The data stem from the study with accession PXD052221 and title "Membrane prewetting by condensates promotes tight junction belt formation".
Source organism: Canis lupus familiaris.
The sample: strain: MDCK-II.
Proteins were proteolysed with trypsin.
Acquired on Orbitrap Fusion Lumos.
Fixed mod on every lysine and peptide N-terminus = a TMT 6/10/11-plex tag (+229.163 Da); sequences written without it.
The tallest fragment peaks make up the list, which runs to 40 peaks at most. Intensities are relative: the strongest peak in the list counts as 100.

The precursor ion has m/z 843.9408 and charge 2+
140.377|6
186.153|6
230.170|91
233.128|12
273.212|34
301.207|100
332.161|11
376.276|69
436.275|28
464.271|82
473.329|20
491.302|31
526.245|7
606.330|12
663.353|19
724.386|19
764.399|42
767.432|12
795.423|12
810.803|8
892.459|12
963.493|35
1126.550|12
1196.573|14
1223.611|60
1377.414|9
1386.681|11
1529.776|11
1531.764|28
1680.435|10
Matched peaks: {"intact tag": 230.17, "a1": 273.21, "b1": 301.21, "internal-PYA": 332.16, "y1": 376.28, "a2": 436.28, "b2": 464.27, "y2": 491.30, "y3": 606.33, "y4": 663.35, "b4": 724.39, "y5": 764.40, "a5": 767.43, "b5": 795.42, "y6": 892.46, "y7": 963.49, "y8": 1126.55, "b9": 1196.57, "y9": 1223.61, "y10": 1386.68}
Hits:
1. AYPYAQTGDDK	confident, 99%
Mods: only the fixed ones
Formula: C70[13C]8H117N15[15N]2O24
Calculated mass: 1685.8666 Da
Explained intensity: 86%
Bond coverage: 10 of 10
Source protein: CCAAT/enhancer-binding protein zeta (CEBPZ, A0A8C0Z613)
Location: 493-503
Species: Canis lupus
Observed mass: 1685.867 Da
Residues whose order the peaks leave open: none